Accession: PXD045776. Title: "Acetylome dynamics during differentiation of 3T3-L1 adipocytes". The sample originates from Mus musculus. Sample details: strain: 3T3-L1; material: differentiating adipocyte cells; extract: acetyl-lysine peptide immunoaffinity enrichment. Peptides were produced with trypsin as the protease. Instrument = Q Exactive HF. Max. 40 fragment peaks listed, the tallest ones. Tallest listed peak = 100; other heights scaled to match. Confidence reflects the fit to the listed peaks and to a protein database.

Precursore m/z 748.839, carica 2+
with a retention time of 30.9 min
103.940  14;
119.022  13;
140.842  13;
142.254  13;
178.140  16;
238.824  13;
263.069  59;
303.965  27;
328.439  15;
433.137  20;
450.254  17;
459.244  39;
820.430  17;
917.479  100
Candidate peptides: {"M[Oxidation]DSTEPPYSQK[Acetyl]R": "90%"}
Mods: oxidation on M1 and acetylation on K11
Matched intensity: 62%
Backbone bonds with an ion: 3 of 11
From protein: Elongation factor 1-alpha 1 (Eef1a1, P10126)
Species: Mus musculus
Order not shown by the fragments: M1-D2, S3-E5, P7-R12
Assignments: y7 = 917.479, b2 = 263.069, y7(2+) = 459.244, b4-18 = 433.137, y6 = 820.430